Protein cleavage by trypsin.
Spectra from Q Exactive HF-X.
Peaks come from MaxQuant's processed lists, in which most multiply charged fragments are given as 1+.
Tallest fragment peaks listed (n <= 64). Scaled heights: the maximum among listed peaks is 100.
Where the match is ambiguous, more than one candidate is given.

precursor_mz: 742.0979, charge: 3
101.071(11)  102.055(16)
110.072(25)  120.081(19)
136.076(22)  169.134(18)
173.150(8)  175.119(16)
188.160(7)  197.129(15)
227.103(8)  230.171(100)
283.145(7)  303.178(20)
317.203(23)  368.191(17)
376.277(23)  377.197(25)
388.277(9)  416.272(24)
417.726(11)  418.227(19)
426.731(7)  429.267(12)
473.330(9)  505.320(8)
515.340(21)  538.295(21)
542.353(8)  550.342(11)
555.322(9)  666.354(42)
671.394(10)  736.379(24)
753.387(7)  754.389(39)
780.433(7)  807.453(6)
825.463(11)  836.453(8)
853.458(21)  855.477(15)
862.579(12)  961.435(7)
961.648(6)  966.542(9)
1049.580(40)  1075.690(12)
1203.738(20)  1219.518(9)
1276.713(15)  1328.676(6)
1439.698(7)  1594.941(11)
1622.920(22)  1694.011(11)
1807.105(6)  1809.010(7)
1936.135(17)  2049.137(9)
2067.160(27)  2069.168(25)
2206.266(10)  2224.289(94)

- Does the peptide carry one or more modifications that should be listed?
  Yes, record a TMT 6/10/11-plex tag on the N-terminus, a TMT 6/10/11-plex tag on K12 and a TMT 6/10/11-plex tag on K14.

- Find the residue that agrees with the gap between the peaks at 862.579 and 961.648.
  Between the peaks lies a gap of 99.069, matching valine (V), for which the residue mass is 99.068.

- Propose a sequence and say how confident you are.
  [+229.1629]-SVVSPSSFENVK[+229.1629]EK[+229.1629] (0.99)

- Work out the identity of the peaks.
  102.055 -> E immonium | 120.081 -> F immonium | 230.171 -> whole tag | 317.203 -> b1 | 376.277 -> y1 | 388.277 -> a2 | 416.272 -> b2 | 505.320 -> y2 | 515.340 -> b3 | 855.477 -> y11++ | 862.579 -> y3 | 961.648 -> y4 | 1075.690 -> y5 | 1622.920 -> y10 | 1809.010 -> y12 | 2224.289 -> p